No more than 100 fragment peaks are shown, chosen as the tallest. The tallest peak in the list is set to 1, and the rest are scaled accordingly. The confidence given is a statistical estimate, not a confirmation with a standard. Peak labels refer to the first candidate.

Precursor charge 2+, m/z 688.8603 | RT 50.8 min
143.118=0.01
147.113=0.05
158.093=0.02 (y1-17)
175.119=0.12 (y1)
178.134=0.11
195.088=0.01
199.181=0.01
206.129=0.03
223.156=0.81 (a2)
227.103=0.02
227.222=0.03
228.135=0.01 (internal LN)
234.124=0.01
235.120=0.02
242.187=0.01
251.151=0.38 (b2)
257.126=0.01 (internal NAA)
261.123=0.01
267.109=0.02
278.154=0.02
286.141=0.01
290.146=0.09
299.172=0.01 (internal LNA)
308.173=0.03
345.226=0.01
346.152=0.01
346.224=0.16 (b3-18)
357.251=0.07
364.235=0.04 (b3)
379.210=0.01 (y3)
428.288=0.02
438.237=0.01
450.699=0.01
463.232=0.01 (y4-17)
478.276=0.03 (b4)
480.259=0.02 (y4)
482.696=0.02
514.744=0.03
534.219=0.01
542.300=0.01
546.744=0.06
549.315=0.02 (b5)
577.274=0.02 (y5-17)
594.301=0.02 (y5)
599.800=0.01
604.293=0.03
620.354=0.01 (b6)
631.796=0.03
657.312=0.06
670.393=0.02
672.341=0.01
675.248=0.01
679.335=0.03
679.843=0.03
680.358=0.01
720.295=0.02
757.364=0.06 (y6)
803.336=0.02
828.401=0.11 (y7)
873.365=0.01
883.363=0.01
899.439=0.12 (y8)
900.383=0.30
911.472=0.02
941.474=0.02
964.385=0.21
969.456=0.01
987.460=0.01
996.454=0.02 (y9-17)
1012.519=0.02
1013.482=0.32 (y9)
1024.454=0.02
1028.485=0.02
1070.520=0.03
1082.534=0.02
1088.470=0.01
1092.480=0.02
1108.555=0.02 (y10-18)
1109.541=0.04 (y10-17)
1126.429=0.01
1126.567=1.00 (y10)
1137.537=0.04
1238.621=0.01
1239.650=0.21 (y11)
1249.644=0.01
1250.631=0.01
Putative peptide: HILNAAYNTGFR
Confidence: 99%
Modified residues: none | Monoisotopic mass: 1375.6997 Da | Share of listed intensity explained: 66% | From protein: Vitellogenin 5 precursor (vtg5, A0A8M1N6R0) | Observed mass: 1375.706 Da | Residues whose order the peaks leave open: G10-F11
Probable co-eluting peptide: DGIKPM[+15.9949]WEDDR (2+, m/z 689.31): 286.141: b3, 290.146: y2, 534.219: y4, 720.295: y5, 964.385: y7, 1088.470: b9, 1092.480: y8

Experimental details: The sample under study is from Danio rerio. Peptides were produced with trypsin as the protease. The technique used to fragment the peptides was HCD.